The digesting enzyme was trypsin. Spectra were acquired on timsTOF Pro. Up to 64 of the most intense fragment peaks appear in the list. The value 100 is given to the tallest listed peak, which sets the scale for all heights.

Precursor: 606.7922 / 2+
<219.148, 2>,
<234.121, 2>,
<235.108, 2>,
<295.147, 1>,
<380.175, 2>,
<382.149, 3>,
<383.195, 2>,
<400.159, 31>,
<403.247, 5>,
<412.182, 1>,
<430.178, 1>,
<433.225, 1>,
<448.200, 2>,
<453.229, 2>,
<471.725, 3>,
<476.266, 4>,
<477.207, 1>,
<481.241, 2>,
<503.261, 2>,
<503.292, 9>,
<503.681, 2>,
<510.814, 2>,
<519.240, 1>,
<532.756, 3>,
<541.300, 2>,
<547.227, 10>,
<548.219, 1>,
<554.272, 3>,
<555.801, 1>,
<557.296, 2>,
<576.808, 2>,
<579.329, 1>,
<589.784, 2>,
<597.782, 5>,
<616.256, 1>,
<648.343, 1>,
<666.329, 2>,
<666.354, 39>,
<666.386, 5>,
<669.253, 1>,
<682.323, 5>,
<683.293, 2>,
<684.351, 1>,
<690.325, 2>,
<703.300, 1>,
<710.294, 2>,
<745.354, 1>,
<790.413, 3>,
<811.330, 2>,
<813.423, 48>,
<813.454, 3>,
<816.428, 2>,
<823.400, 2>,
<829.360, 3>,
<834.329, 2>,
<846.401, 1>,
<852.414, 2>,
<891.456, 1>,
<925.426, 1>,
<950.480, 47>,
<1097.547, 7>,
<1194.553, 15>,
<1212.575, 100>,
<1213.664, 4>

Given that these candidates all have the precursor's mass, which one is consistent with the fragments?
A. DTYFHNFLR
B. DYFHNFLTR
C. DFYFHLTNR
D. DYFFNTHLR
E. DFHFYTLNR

Choice E (DFHFYTLNR).

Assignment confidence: 99%
Fragment matches:
mz,ion
1212.575,precursor
813.423,y(6)
950.480,y(7)
666.354,y(5)
400.159,b(3)
547.227,b(4)
503.292,y(4)
1097.547,y(8)
597.782,precursor-H2O++
382.149,b(3)-H2O
235.108,a(2)
710.294,b(5)
811.330,b(6)
648.343,y(5)-H2O
412.182,internal-FYT